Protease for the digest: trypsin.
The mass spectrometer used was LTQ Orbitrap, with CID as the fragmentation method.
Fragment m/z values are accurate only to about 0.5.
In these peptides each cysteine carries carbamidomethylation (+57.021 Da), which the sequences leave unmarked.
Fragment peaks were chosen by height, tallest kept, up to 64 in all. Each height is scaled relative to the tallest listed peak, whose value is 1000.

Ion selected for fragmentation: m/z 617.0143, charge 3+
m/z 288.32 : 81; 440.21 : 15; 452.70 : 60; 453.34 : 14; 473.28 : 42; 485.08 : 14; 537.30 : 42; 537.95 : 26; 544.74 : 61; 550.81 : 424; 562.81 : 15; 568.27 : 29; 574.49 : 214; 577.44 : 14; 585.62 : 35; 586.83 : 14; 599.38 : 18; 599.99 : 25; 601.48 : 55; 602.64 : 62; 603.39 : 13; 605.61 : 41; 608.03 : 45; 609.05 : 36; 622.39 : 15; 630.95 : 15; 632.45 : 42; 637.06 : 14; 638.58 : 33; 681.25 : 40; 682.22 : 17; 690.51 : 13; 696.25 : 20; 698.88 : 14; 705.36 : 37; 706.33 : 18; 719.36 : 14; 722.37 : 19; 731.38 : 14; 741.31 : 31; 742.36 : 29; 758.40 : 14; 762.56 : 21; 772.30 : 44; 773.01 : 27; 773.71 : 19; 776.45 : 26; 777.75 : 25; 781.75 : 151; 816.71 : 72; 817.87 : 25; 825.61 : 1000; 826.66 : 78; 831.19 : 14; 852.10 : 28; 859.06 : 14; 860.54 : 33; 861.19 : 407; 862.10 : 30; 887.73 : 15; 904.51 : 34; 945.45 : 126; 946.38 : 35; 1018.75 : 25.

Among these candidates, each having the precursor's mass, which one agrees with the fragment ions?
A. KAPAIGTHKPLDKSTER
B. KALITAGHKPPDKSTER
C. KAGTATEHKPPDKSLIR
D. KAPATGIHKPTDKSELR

Answer: D

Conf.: 99%
Assignments: 825.61 -> y_15(2+), 550.81 -> y_15(3+), 861.19 -> y_16(2+), 574.49 -> y_16(3+), 781.75 -> b_15(2+), 945.45 -> y_8, 288.32 -> y_2, 537.30 -> y_9(2+), 473.28 -> y_8(2+), 632.45 -> y_5, 946.38 -> y_8 isotope, 904.51 -> b_9, 776.45 -> b_8